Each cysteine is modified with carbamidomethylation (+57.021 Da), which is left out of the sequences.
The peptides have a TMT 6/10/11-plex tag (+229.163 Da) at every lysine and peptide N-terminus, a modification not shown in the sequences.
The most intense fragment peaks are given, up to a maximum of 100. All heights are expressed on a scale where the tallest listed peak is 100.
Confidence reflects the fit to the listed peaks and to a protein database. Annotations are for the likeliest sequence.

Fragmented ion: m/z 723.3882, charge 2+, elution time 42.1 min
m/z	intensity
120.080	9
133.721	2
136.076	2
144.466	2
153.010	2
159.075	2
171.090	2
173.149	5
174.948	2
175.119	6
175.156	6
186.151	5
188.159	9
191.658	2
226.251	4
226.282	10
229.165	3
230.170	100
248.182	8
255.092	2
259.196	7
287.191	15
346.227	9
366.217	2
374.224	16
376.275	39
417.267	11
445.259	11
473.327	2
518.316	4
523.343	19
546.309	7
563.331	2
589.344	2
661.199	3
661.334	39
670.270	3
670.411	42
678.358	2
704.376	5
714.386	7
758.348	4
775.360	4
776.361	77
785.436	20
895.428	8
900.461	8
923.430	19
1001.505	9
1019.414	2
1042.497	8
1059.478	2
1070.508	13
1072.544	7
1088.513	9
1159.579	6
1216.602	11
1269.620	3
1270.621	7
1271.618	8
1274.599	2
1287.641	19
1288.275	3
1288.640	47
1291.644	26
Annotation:
376.275,y1 +K
523.343,y2 +F
670.411,y3 +F
785.436,y4 +D
900.461,y5 +D
1001.505,y6 +T
1072.544,y7 +A
1159.579,y8 +S
287.191,b1 +G
374.224,b2 +S
445.259,b3 +A
546.309,b4 +T
661.334,b5 +D
776.361,b6 +D
923.430,b7 +F
1070.508,b8 +F
758.348,b6-H2O
259.196,a1
346.227,a2
417.267,a3
518.316,a4
895.428,a7
1042.497,a8
714.386,precursor-H2O++
159.075,internal SA
120.080,imm(F)
230.170,intact tag
ID: GSATDDFFK (0.99)
Calculated monoisotopic mass: 1444.7604 Da
Intensity explained: 68%
Backbone bonds with an ion: 8 of 8
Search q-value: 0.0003
Protein match: Epidermal growth factor receptor substrate 15-like 1 (EPS15L1, Q9UBC2)
Residues: 671-679
Organism: Homo sapiens
Measured neutral mass: 1444.762 Da
Residues the ladder does not order: none

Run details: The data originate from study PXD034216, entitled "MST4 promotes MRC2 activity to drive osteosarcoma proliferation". This one is from Homo sapiens. Sample conditions: strain: SaOS-2; material: osteosarcoma cells; tmt mix: MST4 overexpression and empty vector control, three replicates each. Protein cleavage by trypsin. The spectra come from Orbitrap Fusion, and fragmentation was by HCD.